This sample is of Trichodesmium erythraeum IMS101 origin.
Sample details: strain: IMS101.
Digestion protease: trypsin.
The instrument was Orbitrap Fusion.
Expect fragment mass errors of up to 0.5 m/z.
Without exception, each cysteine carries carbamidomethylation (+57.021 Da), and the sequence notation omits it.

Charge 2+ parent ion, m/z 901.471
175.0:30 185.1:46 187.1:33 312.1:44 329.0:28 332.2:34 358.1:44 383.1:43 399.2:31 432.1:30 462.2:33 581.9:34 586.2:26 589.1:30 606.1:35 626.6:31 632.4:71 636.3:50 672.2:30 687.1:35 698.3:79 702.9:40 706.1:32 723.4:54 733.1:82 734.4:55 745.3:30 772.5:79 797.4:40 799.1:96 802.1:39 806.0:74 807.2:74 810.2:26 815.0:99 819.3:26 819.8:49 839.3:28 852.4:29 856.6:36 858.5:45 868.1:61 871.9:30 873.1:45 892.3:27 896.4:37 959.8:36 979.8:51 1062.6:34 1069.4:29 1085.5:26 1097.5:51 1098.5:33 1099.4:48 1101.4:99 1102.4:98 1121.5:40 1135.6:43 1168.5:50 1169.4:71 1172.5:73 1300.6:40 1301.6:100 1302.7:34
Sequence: WGNYLASNVVQIQGPR
Confidence in the match: 0.99
Runners-up: none found
Modified residues: none
Chemical formula: C81H124N24O23
Bond coverage: 8 of 15
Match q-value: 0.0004
Protein match: PfkB (Tery_3284, Q10ZC8)
What each peak is:
- 175.0: y1
- 329.0: y3
- 358.1: b3
- 698.3: y6
- 797.4: y7
- 892.3: p-H2O++
- 896.4: y8
- 1097.5: y10
- 1098.5: y10 13C
- 1168.5: y11